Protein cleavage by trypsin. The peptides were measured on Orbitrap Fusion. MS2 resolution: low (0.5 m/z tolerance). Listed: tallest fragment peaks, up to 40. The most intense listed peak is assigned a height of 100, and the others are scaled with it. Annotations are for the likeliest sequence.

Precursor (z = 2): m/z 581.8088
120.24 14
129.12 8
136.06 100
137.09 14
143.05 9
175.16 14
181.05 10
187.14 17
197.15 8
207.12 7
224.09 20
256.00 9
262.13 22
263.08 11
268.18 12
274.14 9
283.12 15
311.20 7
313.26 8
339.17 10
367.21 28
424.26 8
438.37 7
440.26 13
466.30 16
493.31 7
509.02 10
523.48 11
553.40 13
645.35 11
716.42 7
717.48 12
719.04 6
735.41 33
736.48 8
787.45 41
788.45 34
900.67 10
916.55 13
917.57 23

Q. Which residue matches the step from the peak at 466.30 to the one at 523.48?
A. Subtraction gives 57.18, which matches the residue mass of glycine (G) (57.02).

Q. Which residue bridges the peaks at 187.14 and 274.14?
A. Measured gap 87.00 versus residue mass 87.03: a match to serine (S).

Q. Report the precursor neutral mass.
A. The value is 1161.603 Da, the product of (m/z − 1.00728) and 2.

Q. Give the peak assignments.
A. y2 = 187.14, y3 = 274.14, b2 = 197.15, b4 = 367.21, b5 = 466.30, b6 = 523.48, b8 = 735.41, b8-H2O = 717.48, a3 = 268.18, a4 = 339.17, a5 = 438.37, b8 iso1 = 736.48

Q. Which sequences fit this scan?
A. {"VPVAVGPDPGSAP": "99%"}

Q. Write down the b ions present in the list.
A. b2, b4, b5, b6 and b8.